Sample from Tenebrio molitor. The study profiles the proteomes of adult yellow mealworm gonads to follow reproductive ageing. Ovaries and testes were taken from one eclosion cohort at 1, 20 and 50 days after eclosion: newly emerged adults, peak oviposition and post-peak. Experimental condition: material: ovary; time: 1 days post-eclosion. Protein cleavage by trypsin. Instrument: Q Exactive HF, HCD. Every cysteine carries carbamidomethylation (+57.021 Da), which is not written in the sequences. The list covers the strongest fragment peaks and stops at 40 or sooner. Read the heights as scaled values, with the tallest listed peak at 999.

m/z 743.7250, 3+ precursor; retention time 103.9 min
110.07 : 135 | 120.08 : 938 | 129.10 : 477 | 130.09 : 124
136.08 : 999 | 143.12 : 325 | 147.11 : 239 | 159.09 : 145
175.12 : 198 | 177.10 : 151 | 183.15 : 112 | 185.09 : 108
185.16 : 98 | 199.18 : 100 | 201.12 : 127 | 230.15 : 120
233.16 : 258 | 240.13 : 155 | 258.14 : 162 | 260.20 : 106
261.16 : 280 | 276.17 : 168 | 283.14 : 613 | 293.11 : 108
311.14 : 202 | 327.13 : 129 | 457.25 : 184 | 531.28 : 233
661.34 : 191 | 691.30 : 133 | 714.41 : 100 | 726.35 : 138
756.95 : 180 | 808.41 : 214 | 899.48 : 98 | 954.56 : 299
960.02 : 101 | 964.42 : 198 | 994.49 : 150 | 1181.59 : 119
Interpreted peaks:
- 147.11: y1 +K
- 260.20: y2 +I
- 954.56: y8
- 756.95: y13++
- 960.02: y16++ +YEN
- 311.14: b2 +FY
- 129.10: y1-H2O
- 130.09: y1-NH3
- 283.14: a2
- 185.09: int. PS
- 276.17: int. FK
- 293.11: int. YE
- 120.08: imm(F)
- 136.08: imm(Y)
Sequence: FYYENPSVFKPEQLVQIK
Assignment confidence: 90%
Mods: none | Formula: C107H157N23O29 | Error: +0.6 ppm | Bonds covered: 5 of 17 | From protein: Ig-like domain-containing protein (GEV33_007443, A0A8J6LD11) | Taxon: Tenebrio molitor | Measured neutral mass: 2228.153 Da